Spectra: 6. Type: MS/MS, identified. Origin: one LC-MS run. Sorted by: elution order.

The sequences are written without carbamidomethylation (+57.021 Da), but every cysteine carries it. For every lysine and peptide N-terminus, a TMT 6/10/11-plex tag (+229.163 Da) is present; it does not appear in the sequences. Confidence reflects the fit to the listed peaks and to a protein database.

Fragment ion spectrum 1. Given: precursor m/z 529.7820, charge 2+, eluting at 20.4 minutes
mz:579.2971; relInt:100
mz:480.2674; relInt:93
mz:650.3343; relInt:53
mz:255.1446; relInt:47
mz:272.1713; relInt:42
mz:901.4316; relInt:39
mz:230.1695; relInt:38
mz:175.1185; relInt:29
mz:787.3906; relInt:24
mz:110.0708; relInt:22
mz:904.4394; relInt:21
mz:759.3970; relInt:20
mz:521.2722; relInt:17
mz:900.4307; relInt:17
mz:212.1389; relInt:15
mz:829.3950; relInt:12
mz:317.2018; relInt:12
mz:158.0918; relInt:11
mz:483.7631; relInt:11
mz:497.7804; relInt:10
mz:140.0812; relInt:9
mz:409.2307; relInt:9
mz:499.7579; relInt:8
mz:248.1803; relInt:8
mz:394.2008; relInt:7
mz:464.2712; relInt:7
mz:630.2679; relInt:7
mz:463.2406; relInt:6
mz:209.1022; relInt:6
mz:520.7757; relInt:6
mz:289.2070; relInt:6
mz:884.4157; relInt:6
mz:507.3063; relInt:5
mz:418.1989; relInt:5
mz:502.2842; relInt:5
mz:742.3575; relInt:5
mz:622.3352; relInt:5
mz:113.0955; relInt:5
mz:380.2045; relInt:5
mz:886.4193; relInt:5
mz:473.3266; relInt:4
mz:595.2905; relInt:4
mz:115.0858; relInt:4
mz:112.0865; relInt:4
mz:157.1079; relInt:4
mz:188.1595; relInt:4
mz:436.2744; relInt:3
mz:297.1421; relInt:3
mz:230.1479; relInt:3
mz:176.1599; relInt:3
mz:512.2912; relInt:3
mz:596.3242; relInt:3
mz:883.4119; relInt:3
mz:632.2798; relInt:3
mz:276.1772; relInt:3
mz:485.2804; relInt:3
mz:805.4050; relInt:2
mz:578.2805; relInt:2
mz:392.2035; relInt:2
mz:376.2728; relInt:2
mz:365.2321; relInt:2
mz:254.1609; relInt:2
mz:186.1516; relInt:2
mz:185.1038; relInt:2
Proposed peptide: SFDAHPR
Confidence: high
Fragment matches: 110.0708 [immonium H] | 112.0865 [immonium R-NH3] | 157.1079 [y1-H2O] | 158.0918 [y1-NH3] | 175.1185 [y1] | 209.1022 [int AH] | 230.1695 [tag ion] | 254.1609 [y2-H2O] | 255.1446 [y2-NH3] | 272.1713 [y2] | 289.2070 [a1] | 317.2018 [b1] | 392.2035 [y3-NH3] | 394.2008 [b5^2+] | 409.2307 [y3] | 436.2744 [a2] | 463.2406 [y4-NH3] | 464.2712 [b2] | 480.2674 [y4] | 520.7757 [parent-H2O^2+] | 521.2722 [parent-NH3^2+] | 579.2971 [b3] | 595.2905 [y5] | 622.3352 [a4] | 650.3343 [b4] | 742.3575 [y6] | 759.3970 [a5] | 787.3906 [b5]

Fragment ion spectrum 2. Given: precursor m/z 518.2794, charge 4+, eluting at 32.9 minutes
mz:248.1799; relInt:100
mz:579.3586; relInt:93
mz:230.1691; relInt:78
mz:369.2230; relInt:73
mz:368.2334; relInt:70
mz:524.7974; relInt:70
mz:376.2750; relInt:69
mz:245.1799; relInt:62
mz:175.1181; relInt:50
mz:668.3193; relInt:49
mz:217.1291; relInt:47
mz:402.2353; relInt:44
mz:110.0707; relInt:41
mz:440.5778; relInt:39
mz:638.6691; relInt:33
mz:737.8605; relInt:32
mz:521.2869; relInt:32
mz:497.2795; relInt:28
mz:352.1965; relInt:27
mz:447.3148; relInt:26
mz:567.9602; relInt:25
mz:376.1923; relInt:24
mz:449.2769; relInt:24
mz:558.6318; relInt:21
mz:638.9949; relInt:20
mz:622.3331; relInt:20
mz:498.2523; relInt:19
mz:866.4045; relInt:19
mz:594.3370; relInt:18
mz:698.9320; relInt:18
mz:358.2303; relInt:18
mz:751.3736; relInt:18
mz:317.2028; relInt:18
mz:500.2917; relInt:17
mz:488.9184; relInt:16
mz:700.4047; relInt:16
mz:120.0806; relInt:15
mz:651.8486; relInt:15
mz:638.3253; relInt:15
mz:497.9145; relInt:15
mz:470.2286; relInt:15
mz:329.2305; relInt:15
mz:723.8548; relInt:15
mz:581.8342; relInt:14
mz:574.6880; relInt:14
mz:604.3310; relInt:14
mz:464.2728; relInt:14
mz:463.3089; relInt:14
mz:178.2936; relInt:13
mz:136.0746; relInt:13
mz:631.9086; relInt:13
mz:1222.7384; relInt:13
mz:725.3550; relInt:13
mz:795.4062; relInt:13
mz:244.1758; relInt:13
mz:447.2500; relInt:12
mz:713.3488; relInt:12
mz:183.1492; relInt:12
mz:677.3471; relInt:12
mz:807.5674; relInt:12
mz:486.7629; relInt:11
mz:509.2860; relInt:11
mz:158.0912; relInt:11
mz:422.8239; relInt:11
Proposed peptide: SFGTEDRPTDRPIPPR
Confidence: high
Fragment matches: 120.0806 [immonium F] | 158.0912 [y1-NH3] | 175.1181 [y1] | 230.1691 [tag ion] | 317.2028 [b1] | 352.1965 [y3-NH3] | 368.2334 [y6^2+] | 369.2230 [y3] | 402.2353 [y10^3+] | 440.5778 [y11^3+] | 464.2728 [b2] | 497.9145 [b11^3+] | 498.2523 [b11^3+ isotope] | 521.2869 [b3] | 524.7974 [y9^2+] | 567.9602 [b13^3+] | 579.3586 [y5] | 594.3370 [y10-NH3^2+] | 604.3310 [b4-H2O] | 622.3331 [b4] | 651.8486 [y11-NH3^2+] | 668.3193 [b10^2+] | 737.8605 [b11-NH3^2+] | 751.3736 [b5] | 795.4062 [y14-NH3^2+] | 866.4045 [b6]

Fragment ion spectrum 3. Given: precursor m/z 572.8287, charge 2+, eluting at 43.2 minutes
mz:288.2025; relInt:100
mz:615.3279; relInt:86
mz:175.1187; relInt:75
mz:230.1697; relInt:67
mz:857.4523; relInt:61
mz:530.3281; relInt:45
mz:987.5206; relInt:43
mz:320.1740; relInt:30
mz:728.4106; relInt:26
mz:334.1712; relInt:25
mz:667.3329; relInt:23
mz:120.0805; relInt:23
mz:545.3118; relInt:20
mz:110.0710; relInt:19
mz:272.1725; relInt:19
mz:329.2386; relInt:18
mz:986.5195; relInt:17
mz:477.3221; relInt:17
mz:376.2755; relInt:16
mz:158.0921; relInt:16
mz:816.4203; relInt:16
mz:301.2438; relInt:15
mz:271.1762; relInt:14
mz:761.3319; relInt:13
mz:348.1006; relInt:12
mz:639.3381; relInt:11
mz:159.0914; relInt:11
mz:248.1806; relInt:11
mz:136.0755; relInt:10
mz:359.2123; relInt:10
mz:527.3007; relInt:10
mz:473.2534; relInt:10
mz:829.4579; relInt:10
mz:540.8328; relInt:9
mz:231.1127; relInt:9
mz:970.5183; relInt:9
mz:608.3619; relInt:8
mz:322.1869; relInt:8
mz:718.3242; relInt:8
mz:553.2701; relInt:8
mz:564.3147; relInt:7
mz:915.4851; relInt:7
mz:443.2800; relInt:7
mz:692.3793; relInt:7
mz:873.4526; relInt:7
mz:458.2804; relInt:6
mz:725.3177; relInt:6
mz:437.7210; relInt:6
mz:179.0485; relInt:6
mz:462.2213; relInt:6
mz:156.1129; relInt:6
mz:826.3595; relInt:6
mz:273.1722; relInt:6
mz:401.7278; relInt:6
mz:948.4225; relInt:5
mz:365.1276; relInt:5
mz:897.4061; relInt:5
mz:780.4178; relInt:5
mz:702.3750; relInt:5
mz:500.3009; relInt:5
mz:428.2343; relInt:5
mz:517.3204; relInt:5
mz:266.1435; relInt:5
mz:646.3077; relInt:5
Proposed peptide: VNGDIEIR
Confidence: high
Fragment matches: 158.0921 [y1-NH3] | 175.1187 [y1] | 230.1697 [tag ion] | 271.1762 [y2-NH3] | 288.2025 [y2] | 301.2438 [a1] | 329.2386 [b1] | 443.2800 [b2] | 500.3009 [b3] | 530.3281 [y4] | 564.3147 [parent-NH3^2+] | 615.3279 [b4] | 702.3750 [y6] | 728.4106 [b5] | 816.4203 [y7] | 829.4579 [a6] | 857.4523 [b6]

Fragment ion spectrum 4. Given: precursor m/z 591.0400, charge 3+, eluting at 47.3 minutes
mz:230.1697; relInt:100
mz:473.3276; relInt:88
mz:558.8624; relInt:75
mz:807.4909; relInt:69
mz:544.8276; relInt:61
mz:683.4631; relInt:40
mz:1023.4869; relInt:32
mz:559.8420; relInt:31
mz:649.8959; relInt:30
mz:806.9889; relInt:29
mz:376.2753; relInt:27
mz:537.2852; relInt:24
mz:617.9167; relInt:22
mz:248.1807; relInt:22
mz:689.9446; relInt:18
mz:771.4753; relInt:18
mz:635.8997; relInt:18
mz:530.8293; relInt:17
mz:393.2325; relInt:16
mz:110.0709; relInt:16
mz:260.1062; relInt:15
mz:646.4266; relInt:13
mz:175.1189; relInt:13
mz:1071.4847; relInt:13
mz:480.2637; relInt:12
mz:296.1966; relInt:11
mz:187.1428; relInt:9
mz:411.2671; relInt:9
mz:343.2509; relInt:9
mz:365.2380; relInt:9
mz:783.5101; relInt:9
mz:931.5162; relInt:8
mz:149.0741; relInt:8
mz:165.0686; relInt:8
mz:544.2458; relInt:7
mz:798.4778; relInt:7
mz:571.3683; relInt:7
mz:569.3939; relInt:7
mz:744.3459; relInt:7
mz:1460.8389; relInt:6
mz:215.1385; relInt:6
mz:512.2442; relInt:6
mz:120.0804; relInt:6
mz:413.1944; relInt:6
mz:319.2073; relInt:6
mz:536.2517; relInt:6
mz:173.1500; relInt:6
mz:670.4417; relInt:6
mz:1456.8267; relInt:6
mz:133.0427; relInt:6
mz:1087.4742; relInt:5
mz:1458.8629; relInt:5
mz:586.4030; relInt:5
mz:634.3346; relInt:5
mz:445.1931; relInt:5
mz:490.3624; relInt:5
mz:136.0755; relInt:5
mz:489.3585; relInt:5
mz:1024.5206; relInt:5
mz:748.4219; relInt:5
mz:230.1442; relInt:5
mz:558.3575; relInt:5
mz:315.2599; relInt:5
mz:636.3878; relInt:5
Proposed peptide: YSGPPKPLPK
Confidence: high
Fragment matches: 136.0755 [immonium Y] | 230.1697 [tag ion] | 365.2380 [a1] | 376.2753 [y1] | 393.2325 [b1] | 473.3276 [y2] | 480.2637 [b2] | 537.2852 [b3] | 544.8276 [b6^2+] | 569.3939 [y6^2+] | 617.9167 [y7^2+] | 634.3346 [b4] | 646.4266 [y8^2+] | 649.8959 [b8^2+] | 683.4631 [y4] | 689.9446 [y9^2+]

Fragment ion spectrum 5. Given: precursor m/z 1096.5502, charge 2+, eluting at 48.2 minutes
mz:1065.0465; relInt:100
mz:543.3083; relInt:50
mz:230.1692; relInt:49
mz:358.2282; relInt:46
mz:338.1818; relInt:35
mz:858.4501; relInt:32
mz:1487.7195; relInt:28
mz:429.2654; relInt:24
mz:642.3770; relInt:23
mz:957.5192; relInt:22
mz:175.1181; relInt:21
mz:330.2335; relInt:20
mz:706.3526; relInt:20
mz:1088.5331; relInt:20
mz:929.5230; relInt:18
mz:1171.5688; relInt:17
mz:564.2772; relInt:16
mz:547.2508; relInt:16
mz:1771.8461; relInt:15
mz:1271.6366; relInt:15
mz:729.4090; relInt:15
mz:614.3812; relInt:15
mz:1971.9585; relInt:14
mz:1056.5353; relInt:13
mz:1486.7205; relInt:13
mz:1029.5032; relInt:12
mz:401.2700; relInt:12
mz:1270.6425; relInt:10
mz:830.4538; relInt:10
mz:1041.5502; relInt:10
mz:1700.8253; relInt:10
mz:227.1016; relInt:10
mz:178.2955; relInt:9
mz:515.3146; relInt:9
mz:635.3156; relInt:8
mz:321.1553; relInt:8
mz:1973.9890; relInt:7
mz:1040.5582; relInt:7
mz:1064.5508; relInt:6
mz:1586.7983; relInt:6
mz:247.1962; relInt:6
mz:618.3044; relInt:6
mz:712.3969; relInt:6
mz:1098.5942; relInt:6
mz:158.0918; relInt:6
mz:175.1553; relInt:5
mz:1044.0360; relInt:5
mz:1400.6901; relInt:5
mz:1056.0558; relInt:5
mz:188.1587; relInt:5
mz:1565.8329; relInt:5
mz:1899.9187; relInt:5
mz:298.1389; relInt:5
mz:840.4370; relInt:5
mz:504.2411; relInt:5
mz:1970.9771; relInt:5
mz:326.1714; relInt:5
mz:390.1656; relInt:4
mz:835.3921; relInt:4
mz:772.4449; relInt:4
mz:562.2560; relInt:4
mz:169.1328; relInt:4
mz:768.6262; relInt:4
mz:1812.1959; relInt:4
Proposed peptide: QANVSEVM(ox)GPVEAAPEYR
Confidence: high
Fragment matches: 158.0918 [y1-NH3] | 175.1181 [y1] | 227.1016 [int PE] | 230.1692 [tag ion] | 298.1389 [int APE] | 321.1553 [y2-NH3] | 326.1714 [int PVE] | 330.2335 [a1] | 338.1818 [y2] | 358.2282 [b1] | 390.1656 [int PEY] | 401.2700 [a2] | 429.2654 [b2] | 515.3146 [a3] | 543.3083 [b3] | 547.2508 [y4-NH3] | 564.2772 [y4] | 614.3812 [a4] | 635.3156 [y5] | 642.3770 [b4] | 706.3526 [y6] | 729.4090 [b5] | 830.4538 [a6] | 835.3921 [y7] | 840.4370 [b6-H2O] | 858.4501 [b6] | 929.5230 [a7] | 957.5192 [b7] | 1040.5582 [b8-CH4SO] | 1064.5508 [parent-CH4SO^2+] | 1088.5331 [y10] | 1171.5688 [y11-CH4SO] | 1270.6425 [y12-CH4SO] | 1271.6366 [y12-CH4SO isotope] | 1486.7205 [y14-CH4SO]

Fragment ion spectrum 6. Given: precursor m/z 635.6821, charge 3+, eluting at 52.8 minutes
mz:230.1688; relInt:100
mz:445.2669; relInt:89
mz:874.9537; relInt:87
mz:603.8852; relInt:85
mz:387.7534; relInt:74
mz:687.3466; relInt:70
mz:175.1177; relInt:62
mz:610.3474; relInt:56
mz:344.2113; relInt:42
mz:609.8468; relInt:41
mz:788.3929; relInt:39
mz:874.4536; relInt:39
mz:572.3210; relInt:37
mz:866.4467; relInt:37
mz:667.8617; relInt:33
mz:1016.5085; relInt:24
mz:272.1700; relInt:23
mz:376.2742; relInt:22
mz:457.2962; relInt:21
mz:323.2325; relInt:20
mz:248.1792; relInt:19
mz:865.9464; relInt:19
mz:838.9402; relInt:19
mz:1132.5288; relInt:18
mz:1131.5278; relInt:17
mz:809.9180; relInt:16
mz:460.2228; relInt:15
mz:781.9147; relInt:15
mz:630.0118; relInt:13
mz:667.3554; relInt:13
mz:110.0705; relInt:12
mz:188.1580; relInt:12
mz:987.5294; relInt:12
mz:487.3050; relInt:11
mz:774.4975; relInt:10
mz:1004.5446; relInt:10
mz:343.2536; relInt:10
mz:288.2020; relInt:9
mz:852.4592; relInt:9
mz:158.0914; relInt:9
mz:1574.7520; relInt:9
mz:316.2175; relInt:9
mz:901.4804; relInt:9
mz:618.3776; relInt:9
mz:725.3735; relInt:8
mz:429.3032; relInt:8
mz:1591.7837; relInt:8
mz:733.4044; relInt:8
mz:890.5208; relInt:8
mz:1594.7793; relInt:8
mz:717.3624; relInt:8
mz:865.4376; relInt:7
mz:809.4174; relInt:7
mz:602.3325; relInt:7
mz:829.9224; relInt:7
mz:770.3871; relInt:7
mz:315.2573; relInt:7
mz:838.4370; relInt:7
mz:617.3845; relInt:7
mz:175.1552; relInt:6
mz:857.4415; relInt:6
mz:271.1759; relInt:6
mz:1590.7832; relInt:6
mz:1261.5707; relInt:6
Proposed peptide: NLDDTIDDEKLR
Confidence: high
Fragment matches: 158.0914 [y1-NH3] | 175.1177 [y1] | 230.1688 [tag ion] | 271.1759 [y2-NH3] | 288.2020 [y2] | 316.2175 [a1] | 323.2325 [y3^2+] | 344.2113 [b1] | 387.7534 [y4^2+] | 429.3032 [a2] | 445.2669 [y5^2+] | 457.2962 [b2] | 487.3050 [int EK] | 572.3210 [b3] | 602.3325 [int DEK] | 609.8468 [y8^2+] | 610.3474 [y8^2+ isotope] | 630.0118 [parent-NH3^3+] | 667.3554 [y9^2+] | 687.3466 [b4] | 717.3624 [int DDEK] | 770.3871 [b5-H2O] | 774.4975 [y4] | 788.3929 [b5] | 809.4174 [b10^2+] | 857.4415 [b11-NH3^2+] | 901.4804 [b6] | 987.5294 [y6-NH3] | 1004.5446 [y6] | 1016.5085 [b7] | 1131.5278 [b8] | 1132.5288 [b8 isotope]

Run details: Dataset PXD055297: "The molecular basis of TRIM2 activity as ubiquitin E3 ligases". The study covers Homo sapiens and Mus musculus. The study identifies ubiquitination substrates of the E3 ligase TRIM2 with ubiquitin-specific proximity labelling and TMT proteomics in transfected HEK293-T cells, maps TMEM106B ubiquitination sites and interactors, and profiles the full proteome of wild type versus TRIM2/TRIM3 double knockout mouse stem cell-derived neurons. Sample details: method: TMT isobaric labelling, high pH reversed-phase fractionation, nanoLC-MS/MS DDA; fraction: fraction 7. The protease used was trypsin. MS2 fragmentation method: HCD.